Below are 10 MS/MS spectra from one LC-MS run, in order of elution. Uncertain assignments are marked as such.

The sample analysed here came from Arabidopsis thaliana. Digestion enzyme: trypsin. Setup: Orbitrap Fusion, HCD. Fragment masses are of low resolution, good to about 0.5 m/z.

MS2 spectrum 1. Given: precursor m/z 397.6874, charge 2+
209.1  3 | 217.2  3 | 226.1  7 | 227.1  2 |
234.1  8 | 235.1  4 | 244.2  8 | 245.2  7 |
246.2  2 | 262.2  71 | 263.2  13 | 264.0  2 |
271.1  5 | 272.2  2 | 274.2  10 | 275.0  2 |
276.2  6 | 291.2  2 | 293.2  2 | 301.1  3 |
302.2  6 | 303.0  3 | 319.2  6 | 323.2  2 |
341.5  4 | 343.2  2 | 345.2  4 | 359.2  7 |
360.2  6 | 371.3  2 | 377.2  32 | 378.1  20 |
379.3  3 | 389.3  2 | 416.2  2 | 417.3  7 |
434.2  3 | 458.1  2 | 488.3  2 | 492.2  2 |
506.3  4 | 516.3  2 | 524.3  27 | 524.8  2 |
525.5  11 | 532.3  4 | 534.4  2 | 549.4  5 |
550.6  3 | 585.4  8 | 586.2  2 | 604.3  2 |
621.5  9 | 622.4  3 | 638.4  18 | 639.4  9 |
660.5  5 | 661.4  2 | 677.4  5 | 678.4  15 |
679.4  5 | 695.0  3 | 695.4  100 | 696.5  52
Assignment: VGNFDDK
Match probability: 85%
Other possibilities: something unlisted (prob. 15%)
Mods: none
Error: -0.5 ppm
Bond coverage: 5 of 6
Annotation:
* 244.2 = y2-H2O
* 262.2 = y2
* 271.1 = b3
* 359.2 = y3-H2O
* 377.2 = y3
* 516.3 = b5-NH3
* 524.3 = y4
* 638.4 = y5
* 639.4 = y5 M+1
* 677.4 = y6-H2O
* 678.4 = y6-NH3
* 679.4 = y6-NH3 M+1
* 695.4 = y6
* 696.5 = y6 M+1

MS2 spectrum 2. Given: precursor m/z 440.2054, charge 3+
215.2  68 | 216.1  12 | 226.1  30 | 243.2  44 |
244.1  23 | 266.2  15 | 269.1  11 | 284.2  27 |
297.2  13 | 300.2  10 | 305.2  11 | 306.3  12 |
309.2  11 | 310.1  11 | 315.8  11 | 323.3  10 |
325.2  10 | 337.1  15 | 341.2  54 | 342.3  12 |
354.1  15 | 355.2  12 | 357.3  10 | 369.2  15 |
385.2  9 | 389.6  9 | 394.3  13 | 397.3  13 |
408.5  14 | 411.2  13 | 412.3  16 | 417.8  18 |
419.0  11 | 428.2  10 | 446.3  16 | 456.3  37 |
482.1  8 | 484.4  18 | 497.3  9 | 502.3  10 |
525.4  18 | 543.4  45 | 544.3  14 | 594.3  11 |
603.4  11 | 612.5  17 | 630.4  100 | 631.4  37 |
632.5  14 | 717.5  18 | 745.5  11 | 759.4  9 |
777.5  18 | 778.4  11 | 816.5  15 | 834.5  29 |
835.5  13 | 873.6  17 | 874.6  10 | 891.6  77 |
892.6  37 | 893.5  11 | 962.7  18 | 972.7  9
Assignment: unassigned

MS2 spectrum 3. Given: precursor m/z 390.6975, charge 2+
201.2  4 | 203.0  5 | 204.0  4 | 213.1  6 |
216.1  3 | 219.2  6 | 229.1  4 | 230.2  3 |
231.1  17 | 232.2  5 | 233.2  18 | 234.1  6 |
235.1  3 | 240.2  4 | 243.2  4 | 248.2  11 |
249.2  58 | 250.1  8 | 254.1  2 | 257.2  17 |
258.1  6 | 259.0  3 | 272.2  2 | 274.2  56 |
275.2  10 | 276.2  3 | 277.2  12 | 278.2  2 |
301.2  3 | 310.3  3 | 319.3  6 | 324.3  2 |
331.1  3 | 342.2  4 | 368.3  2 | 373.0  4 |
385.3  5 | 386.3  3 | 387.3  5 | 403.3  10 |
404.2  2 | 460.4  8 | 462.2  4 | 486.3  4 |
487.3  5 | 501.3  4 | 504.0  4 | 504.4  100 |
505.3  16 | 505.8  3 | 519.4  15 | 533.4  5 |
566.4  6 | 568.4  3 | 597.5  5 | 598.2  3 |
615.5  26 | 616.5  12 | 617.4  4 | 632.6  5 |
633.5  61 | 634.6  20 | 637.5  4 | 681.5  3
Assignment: no peptide assigned

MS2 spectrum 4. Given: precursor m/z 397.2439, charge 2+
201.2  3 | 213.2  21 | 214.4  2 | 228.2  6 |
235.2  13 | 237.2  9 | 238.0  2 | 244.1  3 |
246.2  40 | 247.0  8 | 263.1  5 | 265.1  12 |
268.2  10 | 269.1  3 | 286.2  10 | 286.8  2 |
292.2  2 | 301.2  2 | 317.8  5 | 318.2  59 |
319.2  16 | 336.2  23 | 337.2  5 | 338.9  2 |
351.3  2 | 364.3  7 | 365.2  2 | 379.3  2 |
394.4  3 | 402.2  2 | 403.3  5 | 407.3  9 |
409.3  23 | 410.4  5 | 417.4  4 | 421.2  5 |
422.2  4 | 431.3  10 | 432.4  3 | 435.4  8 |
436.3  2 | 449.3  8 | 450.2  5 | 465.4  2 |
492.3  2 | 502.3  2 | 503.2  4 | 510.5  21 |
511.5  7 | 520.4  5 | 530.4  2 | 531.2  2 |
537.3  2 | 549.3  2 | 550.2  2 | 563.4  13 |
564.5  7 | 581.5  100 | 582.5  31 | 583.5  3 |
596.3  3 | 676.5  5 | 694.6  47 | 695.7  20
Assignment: VLATYVK
Match probability: 90%
Mods: none
Error: -1.6 ppm
Bond coverage: 5 of 6
Annotation:
* 213.2 = b2
* 246.2 = y2
* 409.3 = y3
* 410.4 = y3 M+1
* 492.3 = y4-H2O
* 510.5 = y4
* 511.5 = y4 M+1
* 530.4 = b5-H2O
* 563.4 = y5-H2O
* 581.5 = y5
* 582.5 = y5 M+1
* 676.5 = y6-H2O
* 694.6 = y6
* 695.7 = y6 M+1

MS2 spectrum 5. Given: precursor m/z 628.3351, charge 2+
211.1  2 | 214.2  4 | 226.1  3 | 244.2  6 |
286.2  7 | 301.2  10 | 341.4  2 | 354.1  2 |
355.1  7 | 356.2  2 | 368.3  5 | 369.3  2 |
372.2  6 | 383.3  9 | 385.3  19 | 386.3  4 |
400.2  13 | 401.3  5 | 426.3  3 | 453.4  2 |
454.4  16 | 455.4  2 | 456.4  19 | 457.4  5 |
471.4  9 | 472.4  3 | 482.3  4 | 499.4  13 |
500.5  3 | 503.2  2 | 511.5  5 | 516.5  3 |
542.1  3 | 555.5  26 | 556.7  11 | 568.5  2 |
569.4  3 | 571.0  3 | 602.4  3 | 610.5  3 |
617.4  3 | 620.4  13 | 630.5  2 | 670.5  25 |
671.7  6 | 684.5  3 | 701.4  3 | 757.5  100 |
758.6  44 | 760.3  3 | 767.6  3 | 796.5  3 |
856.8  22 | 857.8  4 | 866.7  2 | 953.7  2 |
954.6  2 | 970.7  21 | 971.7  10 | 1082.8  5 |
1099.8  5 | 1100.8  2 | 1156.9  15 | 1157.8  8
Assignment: not identified

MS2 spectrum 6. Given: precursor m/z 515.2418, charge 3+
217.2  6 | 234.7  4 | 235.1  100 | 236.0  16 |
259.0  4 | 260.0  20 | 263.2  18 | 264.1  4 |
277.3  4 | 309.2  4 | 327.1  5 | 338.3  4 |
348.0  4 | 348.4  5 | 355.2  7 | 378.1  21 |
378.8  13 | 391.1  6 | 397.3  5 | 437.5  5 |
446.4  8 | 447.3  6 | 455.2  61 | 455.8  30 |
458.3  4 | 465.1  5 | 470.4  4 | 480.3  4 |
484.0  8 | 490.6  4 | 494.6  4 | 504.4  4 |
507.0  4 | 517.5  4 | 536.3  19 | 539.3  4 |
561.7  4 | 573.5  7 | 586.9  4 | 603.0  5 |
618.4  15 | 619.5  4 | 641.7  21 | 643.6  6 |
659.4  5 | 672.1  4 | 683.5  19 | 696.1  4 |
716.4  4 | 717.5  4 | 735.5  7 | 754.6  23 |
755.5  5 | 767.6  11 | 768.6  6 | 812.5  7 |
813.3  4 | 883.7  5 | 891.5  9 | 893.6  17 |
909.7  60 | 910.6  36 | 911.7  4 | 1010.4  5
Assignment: DFGDSIPGHGGITDR
Match probability: 90%
Mods: none
Error: -1.8 ppm
Bond coverage: 6 of 14
Annotation:
* 235.1 = a2
* 263.2 = b2
* 378.1 = y7++
* 446.4 = y9-H2O++
* 455.2 = y9++
* 504.4 = y4
* 618.4 = y6
* 619.5 = y6 M+1
* 641.7 = y13++
* 812.5 = y8
* 813.3 = y8 M+1
* 891.5 = y9-H2O
* 909.7 = y9
* 910.6 = y9 M+1

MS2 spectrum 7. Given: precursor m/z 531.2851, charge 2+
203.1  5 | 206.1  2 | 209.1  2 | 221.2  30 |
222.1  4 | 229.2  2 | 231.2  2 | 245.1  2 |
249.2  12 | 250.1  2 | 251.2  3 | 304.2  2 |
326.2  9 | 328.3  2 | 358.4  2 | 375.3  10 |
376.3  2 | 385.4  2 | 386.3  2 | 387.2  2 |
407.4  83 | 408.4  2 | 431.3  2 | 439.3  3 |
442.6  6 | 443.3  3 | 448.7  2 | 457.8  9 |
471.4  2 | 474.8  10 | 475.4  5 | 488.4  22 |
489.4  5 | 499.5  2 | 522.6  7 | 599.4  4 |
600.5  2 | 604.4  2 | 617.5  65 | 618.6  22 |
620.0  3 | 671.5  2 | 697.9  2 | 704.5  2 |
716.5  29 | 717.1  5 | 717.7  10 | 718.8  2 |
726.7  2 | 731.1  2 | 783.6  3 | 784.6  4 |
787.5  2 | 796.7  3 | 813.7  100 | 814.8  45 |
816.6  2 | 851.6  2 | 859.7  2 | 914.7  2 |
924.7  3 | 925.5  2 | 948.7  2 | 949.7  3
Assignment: FTPVELAER
Match probability: 95%
Mods: none
Error: +0.3 ppm
Bond coverage: 6 of 8
Annotation:
* 221.2 = a2
* 249.2 = b2
* 375.3 = y3
* 376.3 = y3 M+1
* 407.4 = y7++
* 457.8 = y8++
* 488.4 = y4
* 489.4 = y4 M+1
* 522.6 = prec-H2O++
* 599.4 = y5-H2O
* 617.5 = y5
* 618.6 = y5 M+1
* 716.5 = y6
* 813.7 = y7
* 814.8 = y7 M+1
* 859.7 = a8
* 914.7 = y8

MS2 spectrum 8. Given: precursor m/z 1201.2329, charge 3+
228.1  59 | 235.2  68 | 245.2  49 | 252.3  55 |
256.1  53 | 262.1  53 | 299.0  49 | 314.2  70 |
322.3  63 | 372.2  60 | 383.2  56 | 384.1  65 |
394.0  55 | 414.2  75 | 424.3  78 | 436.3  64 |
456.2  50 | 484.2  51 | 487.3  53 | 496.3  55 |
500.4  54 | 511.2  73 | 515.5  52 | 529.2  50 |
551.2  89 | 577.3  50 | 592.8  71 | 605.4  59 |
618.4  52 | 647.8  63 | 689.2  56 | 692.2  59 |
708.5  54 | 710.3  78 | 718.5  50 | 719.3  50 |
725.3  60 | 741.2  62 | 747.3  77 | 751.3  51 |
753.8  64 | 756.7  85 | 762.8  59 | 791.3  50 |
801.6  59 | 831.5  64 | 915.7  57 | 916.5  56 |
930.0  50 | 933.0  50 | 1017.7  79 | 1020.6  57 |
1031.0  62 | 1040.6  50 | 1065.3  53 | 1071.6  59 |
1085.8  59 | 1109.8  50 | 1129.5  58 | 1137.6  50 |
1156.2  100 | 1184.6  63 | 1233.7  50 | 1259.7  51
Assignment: no peptide assigned

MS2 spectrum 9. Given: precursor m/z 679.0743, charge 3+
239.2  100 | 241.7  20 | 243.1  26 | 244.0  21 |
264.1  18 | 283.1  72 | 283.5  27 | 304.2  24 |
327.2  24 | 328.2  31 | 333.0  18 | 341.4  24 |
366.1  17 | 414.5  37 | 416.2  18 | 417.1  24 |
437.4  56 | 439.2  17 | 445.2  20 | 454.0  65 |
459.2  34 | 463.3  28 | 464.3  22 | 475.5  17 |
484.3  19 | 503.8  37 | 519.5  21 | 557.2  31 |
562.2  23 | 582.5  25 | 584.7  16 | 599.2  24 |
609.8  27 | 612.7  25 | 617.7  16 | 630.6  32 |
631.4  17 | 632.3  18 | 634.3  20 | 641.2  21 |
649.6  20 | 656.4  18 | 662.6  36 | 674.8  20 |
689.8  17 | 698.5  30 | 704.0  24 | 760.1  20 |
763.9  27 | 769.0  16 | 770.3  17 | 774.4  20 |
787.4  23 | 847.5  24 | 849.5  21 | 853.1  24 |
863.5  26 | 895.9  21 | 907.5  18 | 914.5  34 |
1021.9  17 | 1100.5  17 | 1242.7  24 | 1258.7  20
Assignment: none found

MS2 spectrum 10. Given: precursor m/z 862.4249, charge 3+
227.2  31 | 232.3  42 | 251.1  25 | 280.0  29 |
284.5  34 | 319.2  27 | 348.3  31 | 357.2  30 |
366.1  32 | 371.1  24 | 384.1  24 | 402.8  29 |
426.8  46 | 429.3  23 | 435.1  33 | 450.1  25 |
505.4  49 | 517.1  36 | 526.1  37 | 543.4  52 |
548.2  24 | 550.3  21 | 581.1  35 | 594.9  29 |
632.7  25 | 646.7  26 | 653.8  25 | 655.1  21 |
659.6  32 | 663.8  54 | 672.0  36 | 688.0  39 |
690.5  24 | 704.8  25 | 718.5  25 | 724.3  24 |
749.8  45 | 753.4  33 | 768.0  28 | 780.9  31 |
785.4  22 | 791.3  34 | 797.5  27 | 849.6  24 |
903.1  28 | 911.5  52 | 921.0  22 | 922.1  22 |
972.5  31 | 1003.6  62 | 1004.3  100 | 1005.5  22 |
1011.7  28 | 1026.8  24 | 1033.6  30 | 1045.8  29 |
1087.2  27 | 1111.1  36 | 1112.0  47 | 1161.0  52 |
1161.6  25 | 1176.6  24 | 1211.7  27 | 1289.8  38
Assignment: no confident match